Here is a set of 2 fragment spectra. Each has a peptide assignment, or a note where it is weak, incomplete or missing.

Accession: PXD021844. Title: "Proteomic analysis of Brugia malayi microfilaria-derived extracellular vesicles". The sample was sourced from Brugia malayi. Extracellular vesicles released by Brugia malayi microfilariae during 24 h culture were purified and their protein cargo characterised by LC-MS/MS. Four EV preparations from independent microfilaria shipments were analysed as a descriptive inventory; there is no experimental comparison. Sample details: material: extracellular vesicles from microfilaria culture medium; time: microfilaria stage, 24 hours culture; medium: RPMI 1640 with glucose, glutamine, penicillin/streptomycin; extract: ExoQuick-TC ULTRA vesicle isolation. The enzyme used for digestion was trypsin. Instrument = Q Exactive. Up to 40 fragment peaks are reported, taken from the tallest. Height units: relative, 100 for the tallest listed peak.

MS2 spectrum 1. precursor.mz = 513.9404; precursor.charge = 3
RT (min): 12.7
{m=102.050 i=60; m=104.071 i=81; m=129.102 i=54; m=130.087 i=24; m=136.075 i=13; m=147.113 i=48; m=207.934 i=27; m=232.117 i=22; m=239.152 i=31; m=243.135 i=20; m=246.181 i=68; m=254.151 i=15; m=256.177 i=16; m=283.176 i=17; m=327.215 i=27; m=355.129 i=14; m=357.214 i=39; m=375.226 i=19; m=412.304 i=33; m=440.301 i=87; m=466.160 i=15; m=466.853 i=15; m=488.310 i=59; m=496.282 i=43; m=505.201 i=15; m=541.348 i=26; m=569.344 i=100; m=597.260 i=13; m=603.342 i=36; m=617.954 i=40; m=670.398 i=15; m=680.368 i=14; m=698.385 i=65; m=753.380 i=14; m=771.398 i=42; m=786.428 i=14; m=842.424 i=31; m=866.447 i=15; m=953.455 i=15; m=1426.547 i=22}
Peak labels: 147.113 y1 | 246.181 y2 | 375.226 y3 | 488.310 y4 | 603.342 y5 | 771.398 y7 | 842.424 y8 | 256.177 b2 | 327.215 b3 | 440.301 b4 | 569.344 b5 | 698.385 b6 | 866.447 b8 | 129.102 y1-H2O | 130.087 y1-NH3 | 357.214 y3-H2O | 753.380 y7-H2O | 953.455 y9-H2O | 239.152 b2-NH3 | 680.368 b6-H2O | 412.304 a4 | 541.348 a5 | 243.135 int(LE) | 355.129 int(AN(-nh3)AD)
Candidate: VRALEEAN(-nh3)ADLEVK
How sure: 0.75
Observed mass: 1538.799 Da

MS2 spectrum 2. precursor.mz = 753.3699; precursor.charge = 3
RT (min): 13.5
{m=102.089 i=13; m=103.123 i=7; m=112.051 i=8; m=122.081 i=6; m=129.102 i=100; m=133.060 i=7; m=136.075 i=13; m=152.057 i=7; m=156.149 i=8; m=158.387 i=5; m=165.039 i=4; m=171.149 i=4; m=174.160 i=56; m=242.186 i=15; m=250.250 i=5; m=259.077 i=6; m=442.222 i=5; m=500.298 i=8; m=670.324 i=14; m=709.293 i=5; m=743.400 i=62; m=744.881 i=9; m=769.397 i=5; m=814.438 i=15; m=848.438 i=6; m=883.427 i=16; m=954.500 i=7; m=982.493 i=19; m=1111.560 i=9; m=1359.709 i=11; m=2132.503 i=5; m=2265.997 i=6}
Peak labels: 743.400 y7 | 814.438 y8 | 670.324 b7 | 769.397 b8 | 883.427 b9 | 442.222 b9 2+ | 982.493 b10 | 1111.560 b11
Candidate: RGQVGGDVNVEM(ox)DAAPGVDLSR
How sure: 0.90
Precursor mass error: +5.4 ppm; Explained intensity: 31%; Observed mass: 2257.088 Da